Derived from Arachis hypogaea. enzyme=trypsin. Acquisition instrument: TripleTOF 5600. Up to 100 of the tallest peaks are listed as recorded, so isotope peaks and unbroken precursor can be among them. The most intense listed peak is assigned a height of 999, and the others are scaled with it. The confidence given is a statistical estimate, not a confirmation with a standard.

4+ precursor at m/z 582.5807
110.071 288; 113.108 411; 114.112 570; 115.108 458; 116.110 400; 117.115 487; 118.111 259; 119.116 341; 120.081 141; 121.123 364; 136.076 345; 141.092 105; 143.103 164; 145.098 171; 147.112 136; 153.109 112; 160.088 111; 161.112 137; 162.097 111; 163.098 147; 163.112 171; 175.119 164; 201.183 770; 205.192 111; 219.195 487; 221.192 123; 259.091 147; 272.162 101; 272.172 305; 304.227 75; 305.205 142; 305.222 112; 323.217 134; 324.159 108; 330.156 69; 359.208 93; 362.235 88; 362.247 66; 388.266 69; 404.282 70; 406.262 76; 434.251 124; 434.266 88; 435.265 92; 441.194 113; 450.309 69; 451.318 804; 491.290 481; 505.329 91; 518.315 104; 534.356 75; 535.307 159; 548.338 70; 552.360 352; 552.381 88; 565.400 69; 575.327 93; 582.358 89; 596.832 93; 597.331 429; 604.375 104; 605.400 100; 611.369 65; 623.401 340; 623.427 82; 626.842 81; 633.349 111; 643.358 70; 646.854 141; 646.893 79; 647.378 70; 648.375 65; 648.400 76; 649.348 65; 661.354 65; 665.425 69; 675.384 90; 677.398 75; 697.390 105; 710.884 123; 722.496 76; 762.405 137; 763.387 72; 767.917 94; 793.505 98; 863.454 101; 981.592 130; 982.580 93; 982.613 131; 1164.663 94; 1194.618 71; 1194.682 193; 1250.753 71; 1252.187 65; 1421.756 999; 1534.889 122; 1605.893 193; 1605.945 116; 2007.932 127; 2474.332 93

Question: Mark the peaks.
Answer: y(1) = 451.318, y(2) = 552.360, y(3) = 623.401, y(5) = 793.505, y(7)(2+) = 518.315, b(1) = 434.251, b(3) = 981.592, b(3)(2+) = 491.290, b(5)(2+) = 597.331, b(6)(2+) = 646.854, b(7) = 1421.756, b(8)(2+) = 767.917, b(9) = 1605.893, y(2)-18 = 534.356, y(3)-18 = 605.400, a(1) = 406.262, PDVE internal = 441.194, reporter ion = 113.108, reporter ion = 114.112, reporter ion = 115.108, reporter ion = 116.110, reporter ion = 117.115, reporter ion = 118.111, reporter ion = 119.116, reporter ion = 121.123

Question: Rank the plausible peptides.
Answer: (itraq8)-EK(itraq8)DPDVEIAVATK(itraq8)
Estimated probability: 0.99
Lower-ranked matches: -

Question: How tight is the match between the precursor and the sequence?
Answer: By calculation the m/z is 582.5951, which means an error of -24.7 ppm.

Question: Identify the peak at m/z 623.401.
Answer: At m/z 623.401: y(3), corresponding to the last 3 residues (ATK), charge 1+.

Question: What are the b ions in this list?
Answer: b1, b3, b5, b6, b7, b8 and b9.